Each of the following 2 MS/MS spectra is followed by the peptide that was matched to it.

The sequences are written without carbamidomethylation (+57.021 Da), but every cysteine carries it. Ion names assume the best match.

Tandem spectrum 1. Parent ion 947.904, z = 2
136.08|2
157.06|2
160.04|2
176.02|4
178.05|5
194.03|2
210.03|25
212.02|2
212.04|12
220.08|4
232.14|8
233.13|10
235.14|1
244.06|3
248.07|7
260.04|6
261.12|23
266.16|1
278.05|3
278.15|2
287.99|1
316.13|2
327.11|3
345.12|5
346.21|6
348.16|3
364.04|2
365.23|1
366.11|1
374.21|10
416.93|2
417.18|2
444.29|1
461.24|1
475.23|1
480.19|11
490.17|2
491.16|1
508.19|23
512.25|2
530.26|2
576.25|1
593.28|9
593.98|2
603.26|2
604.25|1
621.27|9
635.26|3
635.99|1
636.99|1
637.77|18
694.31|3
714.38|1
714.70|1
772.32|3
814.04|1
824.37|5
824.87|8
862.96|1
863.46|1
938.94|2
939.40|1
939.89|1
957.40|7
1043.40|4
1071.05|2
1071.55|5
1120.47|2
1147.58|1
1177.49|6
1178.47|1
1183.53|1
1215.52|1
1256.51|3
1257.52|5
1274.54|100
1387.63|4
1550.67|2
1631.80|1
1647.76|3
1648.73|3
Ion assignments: 232.14 [y2], 475.23 [y4], 635.26 [y5], 772.32 [y6], 957.40 [y8], 1120.47 [y9], 1177.49 [y10], 1274.54 [y11], 637.77 [y11++], 1387.63 [y12], 694.31 [y12++], 1550.67 [y13], 824.37 [y14++], 248.07 [b2], 345.12 [b3], 508.19 [b4], 621.27 [b5], 1256.51 [y11-H2O], 1257.52 [y11-NH3], 327.11 [b3-H2O], 490.17 [b4-H2O], 603.26 [b5-H2O], 220.08 [a2], 480.19 [a4], 593.28 [a5], 233.13 [internal PY-CO], 261.12 [internal PY], 348.16 [internal SPY], 374.21 [internal PYI], 461.24 [internal SPYI], 136.08 [imm(Y)], 824.87 [y14++ iso1], 1178.47 [y10 iso1]
Interpretation: CSPYIPGYGQHCQDGR (confident)
Chemical formula: C79H115N25O26S2
Backbone bonds with an ion: 11 of 15
Measured neutral mass: 1893.793 Da

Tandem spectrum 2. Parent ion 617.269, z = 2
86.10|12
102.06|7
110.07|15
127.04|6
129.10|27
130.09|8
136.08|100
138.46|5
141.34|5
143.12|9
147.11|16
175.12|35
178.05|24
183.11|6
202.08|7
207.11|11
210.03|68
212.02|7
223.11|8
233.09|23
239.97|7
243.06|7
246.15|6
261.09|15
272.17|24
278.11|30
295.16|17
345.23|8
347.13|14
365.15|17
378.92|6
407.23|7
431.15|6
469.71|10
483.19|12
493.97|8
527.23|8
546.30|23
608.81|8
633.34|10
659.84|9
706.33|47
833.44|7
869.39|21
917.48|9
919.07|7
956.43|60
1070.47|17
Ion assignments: 175.12 [y1], 246.15 [y2], 345.23 [y3], 546.30 [y5], 706.33 [y6], 869.39 [y7], 956.43 [y8], 1070.47 [y9], 278.11 [b2], 365.15 [b3], 469.71 [y8-H2O++], 527.23 [y9-NH3++], 261.09 [b2-NH3], 347.13 [b3-H2O], 202.08 [internal NS], 136.08 [imm(Y)]
Interpretation: YNSYCSNVAR (confident)
Chemical formula: C51H76N16O18S
Backbone bonds with an ion: 8 of 9
Measured neutral mass: 1232.523 Da

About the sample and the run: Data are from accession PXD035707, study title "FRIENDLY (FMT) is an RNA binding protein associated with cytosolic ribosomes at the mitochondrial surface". The material is from Arabidopsis thaliana. The study asks how the Arabidopsis thaliana RNA binding protein FRIENDLY (FMT) associates with cytosolic ribosomes at the mitochondrial surface and how its knock-out affects the mitochondrial proteome. The full design includes FMT and RPL18 immunoprecipitations and mitochondrial protein extracts from wild type and fmt mutant; only one run is deposited here. Proteins precipitated with ammonium acetate in methanol, reduced, alkylated, trypsin digested; nanoLC (easy nLC 1000, C18, 160 min gradient) coupled to Q-Exactive Plus, DDA top10.